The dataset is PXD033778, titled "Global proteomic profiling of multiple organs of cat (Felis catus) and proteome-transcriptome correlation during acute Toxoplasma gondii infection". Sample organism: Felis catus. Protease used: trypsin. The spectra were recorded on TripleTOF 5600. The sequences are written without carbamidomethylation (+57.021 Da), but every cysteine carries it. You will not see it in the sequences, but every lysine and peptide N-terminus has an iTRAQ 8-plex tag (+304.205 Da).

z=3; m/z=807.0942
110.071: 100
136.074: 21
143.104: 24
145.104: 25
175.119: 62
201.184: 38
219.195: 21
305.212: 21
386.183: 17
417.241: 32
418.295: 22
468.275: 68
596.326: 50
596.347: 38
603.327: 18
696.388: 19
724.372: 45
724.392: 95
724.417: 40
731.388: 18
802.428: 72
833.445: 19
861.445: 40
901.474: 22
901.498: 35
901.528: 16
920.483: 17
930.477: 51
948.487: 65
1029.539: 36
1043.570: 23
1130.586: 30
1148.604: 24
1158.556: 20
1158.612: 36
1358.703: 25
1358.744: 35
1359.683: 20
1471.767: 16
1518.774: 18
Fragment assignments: 110.071 imm(H); 136.074 imm(Y); 175.119 y1; 305.212 whole tag; 386.183 internal AQW; 417.241 y3; 468.275 b1; 596.326 b2; 603.327 y4; 696.388 a3; 724.392 b3; 731.388 y5; 802.428 y6; 861.445 b4; 901.498 y7; 920.483 a5; 930.477 b5-H2O; 948.487 b5; 1029.539 y8; 1043.570 b6-H2O; 1130.586 b7-H2O; 1148.604 b7; 1158.612 y9; 1358.703 y11; 1471.767 y12; 1518.774 b10
Best match: YQQHSISLEQVAQWLER
Probability correct: 99%
Alternative assignments: none
Calculated monoisotopic mass: 2418.2599 Da; Precursor error: +0.4 ppm; Backbone bonds with an ion: 15 of 16; From protein: Epiplakin 1 (EPPK1, A0ABI7VST6); Protein positions: 858-874; Protein's organism: Felis catus; Precursor neutral mass: 2418.261 Da; Residues the ladder does not order: L15-E16